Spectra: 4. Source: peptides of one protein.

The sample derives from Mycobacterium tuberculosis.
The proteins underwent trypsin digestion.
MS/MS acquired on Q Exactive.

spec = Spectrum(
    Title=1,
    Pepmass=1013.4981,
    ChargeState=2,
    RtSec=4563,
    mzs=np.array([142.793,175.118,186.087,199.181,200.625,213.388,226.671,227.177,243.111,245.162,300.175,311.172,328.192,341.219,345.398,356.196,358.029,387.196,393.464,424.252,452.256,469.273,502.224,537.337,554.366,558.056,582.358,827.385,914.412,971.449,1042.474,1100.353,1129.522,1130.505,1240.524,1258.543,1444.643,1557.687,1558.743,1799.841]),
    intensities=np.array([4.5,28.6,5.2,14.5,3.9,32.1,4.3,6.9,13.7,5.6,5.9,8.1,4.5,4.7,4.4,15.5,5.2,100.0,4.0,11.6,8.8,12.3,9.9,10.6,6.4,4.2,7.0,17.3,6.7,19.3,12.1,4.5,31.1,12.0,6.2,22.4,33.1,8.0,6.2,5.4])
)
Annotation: 175.118 y1, 186.087 int GQ, 199.181 a2, 227.177 b2, 341.219 b4, 387.196 y3, 452.256 b5-NH3, 469.273 b5, 502.224 y4, 554.366 a6, 582.358 b6, 827.385 y7, 914.412 y8, 971.449 y9, 1042.474 y10, 1129.522 y11, 1240.524 y12-H2O, 1258.543 y12, 1444.643 y13, 1799.841 y17
What it could be:
- LLGGQLWESAGSPEVDPDR (0.99)

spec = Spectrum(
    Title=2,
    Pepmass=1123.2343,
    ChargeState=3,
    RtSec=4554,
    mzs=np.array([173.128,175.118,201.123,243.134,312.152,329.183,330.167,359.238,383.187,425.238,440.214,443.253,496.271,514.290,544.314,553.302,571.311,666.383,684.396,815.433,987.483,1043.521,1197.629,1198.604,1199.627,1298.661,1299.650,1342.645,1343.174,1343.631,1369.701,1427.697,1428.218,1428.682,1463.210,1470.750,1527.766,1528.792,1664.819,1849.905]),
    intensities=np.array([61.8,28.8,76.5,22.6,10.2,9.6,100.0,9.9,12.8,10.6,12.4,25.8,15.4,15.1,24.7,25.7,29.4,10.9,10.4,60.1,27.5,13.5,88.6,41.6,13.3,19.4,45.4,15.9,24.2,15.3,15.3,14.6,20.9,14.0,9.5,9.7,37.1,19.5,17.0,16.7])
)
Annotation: 173.128 a2, 175.118 y1, 201.123 b2, 243.134 int LE, 312.152 b3-H2O, 329.183 int AGLS, 330.167 b3, 359.238 y3, 425.238 b4-H2O, 443.253 b4, 496.271 b5-H2O, 514.290 b5, 544.314 y5, 553.302 b6-H2O, 571.311 b6, 666.383 b7-H2O, 684.396 b7, 815.433 y8, 987.483 y10, 1043.521 y21^2, 1197.629 y12, 1298.661 y13, 1342.645 y27^2, 1369.701 y14, 1427.697 y29^2, 1463.210 y30^2, 1470.750 y15, 1527.766 y16, 1664.819 y17, 1849.905 y19
What it could be:
- SLELAGLSPADIDHVNAHGTATPIGDAAEANAIR (0.99)

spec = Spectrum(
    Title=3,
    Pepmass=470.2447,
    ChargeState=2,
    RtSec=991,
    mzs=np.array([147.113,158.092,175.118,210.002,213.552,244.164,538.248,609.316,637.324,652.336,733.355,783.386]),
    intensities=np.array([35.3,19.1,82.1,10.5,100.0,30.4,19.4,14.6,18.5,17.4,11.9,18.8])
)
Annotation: 158.092 y1-NH3, 175.118 y1, 538.248 b4, 637.324 b5, 652.336 y5, 783.386 y6
What it could be:
- RMSYVQR (0.99)

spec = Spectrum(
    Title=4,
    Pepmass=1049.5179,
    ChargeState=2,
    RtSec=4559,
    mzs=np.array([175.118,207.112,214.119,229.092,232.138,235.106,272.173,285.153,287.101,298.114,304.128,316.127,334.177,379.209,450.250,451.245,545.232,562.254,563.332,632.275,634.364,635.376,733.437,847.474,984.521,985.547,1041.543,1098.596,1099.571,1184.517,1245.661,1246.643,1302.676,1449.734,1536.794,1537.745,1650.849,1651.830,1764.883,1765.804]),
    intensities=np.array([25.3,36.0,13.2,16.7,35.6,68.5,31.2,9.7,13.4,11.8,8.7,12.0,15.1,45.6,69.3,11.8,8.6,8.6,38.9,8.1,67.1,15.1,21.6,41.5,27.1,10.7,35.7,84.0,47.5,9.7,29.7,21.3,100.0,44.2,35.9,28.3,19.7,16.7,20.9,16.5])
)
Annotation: 175.118 y1, 207.112 a2, 214.119 int VN, 229.092 int NN, 232.138 y2, 235.106 b2, 298.114 int NNS-H2O, 316.127 int NNS, 334.177 b3, 379.209 y3, 450.250 y4, 545.232 b5-NH3, 562.254 b5, 563.332 y5, 632.275 b6-NH3, 634.364 y6, 733.437 y7, 847.474 y8, 984.521 y9, 1041.543 y10, 1098.596 y11, 1245.661 y12, 1302.676 y13, 1449.734 y14, 1536.794 y15, 1764.883 y17
What it could be:
- YAVNNSFGFGGHNVALAFGR (0.99)

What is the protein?
3-oxoacyl-[acyl-carrier-protein] synthase 1 (kasA, P9WQD9).

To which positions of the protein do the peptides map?
RMSYVQR (79-85), LLGGQLWESAGSPEVDPDR (89-107), SLELAGLSPADIDHVNAHGTATPIGDAAEANAIR (294-327), YAVNNSFGFGGHNVALAFGR (396-415).

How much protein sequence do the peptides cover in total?
Sequence coverage: 80/416 residues, 19%.